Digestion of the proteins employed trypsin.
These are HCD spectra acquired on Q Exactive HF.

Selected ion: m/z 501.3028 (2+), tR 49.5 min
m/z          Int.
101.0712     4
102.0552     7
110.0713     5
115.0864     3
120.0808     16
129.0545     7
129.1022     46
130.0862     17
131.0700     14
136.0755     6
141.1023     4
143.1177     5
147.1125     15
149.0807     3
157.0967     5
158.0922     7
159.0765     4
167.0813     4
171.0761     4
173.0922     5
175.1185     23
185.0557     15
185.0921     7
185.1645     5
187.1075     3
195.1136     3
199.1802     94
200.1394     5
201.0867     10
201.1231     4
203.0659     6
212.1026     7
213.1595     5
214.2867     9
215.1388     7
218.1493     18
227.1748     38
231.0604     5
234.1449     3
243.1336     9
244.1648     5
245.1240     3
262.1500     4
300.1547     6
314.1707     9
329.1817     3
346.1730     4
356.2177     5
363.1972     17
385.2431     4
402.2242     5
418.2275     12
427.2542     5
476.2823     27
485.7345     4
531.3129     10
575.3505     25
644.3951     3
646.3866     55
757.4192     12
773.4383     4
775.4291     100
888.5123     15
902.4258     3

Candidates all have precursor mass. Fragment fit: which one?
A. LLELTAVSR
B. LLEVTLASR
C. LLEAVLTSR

Option C, LLEAVLTSR.

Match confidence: very high, 99%
Explained peaks: 175.12 y1 | 262.15 y2 | 363.20 y3 | 476.28 y4 | 575.35 y5 | 646.39 y6 | 775.43 y7 | 888.51 y8 | 227.17 b2 | 356.22 b3 | 427.25 b4 | 158.09 y1-NH3 | 245.12 y2-NH3 | 346.17 y3-NH3 | 757.42 y7-H2O | 199.18 a2 | 173.09 int(EA-CO) | 185.16 int(VL-CO) | 201.09 int(EA) | 213.16 int(VL) | 215.14 int(LT) | 243.13 int(LE) | 300.15 int(EAV) | 314.17 int(LEA) | 385.24 int(AVLT) | 102.06 Imm-E